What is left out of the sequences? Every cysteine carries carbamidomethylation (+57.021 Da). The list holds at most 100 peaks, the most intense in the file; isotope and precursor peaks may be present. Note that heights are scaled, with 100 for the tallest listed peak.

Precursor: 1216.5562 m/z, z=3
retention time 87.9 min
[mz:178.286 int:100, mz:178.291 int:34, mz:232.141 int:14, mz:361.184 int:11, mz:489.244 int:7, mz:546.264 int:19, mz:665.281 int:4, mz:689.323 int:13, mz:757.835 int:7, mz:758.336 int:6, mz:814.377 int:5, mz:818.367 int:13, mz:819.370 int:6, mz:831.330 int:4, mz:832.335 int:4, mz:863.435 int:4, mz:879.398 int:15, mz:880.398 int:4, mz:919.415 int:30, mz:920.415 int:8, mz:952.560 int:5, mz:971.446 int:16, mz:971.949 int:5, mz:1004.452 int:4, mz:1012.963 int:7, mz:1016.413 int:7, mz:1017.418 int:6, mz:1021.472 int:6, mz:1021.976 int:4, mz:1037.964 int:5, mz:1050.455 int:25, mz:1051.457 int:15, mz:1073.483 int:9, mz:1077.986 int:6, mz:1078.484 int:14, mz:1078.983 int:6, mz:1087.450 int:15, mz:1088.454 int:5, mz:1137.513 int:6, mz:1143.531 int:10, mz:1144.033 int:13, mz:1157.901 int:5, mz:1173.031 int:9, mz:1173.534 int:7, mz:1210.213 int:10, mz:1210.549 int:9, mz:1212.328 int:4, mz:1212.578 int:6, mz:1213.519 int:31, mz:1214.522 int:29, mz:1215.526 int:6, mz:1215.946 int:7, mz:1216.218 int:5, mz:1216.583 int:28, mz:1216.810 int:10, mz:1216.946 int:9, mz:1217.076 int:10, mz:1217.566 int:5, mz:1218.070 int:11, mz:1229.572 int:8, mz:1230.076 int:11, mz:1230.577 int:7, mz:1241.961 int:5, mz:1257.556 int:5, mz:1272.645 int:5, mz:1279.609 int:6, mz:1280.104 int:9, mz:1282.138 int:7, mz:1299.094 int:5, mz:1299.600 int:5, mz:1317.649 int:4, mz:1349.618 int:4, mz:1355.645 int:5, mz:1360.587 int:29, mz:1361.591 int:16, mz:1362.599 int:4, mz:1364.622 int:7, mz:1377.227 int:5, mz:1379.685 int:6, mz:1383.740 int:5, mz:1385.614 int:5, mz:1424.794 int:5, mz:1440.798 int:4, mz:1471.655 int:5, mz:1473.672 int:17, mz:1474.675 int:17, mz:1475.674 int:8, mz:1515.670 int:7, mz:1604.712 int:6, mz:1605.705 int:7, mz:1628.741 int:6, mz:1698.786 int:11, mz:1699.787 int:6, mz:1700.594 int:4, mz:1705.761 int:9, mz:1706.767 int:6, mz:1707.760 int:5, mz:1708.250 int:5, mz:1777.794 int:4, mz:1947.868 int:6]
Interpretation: AALNADCDGQAGLQELAGNATMLFYM[Oxidation]TEEGQEGR
Chance of being right: 75%
Could also be: AALNADCDGQAGLQELAGNATM[Oxidation]LFYMTEEGQEGR (15%)
Taxon: Escherichia coli; Precursor neutral mass: 3646.647 Da
Fragment assignments under the best match:
y2	232.141
y3	361.184
y4	489.244
y5	546.264
b8	831.330
b10	1016.413
b11	1087.450
b13	1257.556
b14	1385.614
b17	1698.786
b8 M+1	832.335
b10 M+1	1017.418
b11 M+1	1088.454
b17 M+1	1699.787

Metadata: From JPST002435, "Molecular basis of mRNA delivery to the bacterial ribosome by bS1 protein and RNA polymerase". Sample: Escherichia coli. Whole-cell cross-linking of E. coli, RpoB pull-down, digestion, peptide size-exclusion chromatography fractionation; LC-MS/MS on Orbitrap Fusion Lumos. Recorded for this sample: fraction: peptide SEC fraction 5. The proteins underwent trypsin digestion. Spectra were recorded on Orbitrap Fusion Lumos using HCD fragmentation.